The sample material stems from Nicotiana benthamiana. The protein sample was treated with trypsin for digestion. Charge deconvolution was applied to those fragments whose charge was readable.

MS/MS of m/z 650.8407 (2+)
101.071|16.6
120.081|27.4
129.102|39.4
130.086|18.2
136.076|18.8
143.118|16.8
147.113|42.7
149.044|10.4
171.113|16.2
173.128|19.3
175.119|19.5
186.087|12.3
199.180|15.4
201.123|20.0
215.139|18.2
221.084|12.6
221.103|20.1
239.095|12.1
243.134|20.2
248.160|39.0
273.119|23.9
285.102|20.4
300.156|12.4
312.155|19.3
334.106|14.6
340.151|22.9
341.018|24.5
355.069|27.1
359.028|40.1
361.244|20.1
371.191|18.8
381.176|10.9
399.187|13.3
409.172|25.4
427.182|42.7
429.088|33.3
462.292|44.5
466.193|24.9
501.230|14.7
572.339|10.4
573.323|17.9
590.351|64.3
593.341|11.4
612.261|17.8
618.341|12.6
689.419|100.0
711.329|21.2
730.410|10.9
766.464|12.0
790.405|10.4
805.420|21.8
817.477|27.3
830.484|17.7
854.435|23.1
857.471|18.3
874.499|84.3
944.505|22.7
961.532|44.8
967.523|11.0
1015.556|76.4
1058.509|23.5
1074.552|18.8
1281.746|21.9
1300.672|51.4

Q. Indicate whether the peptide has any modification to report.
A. Yes. To be listed: cyclisation to pyroglutamate on the N-terminus.

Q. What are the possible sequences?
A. (pyro)-QDLSGQVQTLTK
P(correct): 0.99

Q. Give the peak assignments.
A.
- 101.07: immonium Q
- 129.10: y(1)-H2O
- 130.09: y(1)-NH3
- 147.11: y(1)
- 173.13: internal LS-CO
- 186.09: internal GQ
- 201.12: internal LS
- 215.14: internal TL
- 248.16: y(2)
- 273.12: internal SGQ
- 312.16: a(3)
- 340.15: b(3)
- 361.24: y(3)
- 399.19: a(4)
- 409.17: b(4)-H2O
- 427.18: b(4)
- 462.29: y(4)
- 466.19: b(5)-H2O
- 572.34: y(5)-H2O
- 573.32: y(5)-NH3
- 590.35: y(5)
- 612.26: b(6)
- 689.42: y(6)
- 711.33: b(7)
- 817.48: y(7)
- 857.47: y(8)-NH3
- 874.50: y(8)
- 944.51: y(9)-NH3
- 961.53: y(9)
- 1300.67: precursor

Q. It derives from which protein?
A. Protein FLX-like 3 isoform X1 (LOC104211280, A0A1U7V8N2, Nicotiana sylvestris), residues 135 to 146 (other genes whose proteins hold it: 2).

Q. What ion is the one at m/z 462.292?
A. The ion y(4) accounts for m/z 462.292: the last 4 residues (TLTK), charge 1+.